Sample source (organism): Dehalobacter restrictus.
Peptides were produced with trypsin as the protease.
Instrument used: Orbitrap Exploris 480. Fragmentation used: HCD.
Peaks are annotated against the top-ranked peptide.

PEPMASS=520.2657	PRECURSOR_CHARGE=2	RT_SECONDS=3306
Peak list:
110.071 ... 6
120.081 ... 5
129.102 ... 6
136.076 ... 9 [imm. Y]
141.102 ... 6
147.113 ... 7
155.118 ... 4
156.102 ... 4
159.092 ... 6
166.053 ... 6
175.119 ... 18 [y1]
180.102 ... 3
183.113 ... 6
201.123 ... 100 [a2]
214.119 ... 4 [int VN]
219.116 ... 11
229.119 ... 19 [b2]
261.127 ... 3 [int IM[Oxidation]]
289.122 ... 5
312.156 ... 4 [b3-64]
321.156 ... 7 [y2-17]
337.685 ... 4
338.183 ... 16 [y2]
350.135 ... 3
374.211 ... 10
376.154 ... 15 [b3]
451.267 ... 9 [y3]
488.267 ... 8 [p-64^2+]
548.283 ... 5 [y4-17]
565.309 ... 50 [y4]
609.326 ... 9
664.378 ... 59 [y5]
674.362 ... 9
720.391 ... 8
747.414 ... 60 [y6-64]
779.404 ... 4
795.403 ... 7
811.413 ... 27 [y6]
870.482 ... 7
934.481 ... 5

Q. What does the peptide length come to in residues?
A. 8 residues long.

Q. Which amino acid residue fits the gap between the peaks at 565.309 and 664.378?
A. A difference of 99.069 is observed; it matches valine (V), residue mass 99.068.

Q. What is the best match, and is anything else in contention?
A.
#1 DIM[Oxidation]VNIYR (firm)

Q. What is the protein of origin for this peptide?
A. Glutamate dehydrogenase (GQ588_12140, A0A857DL77), residues 400 to 407.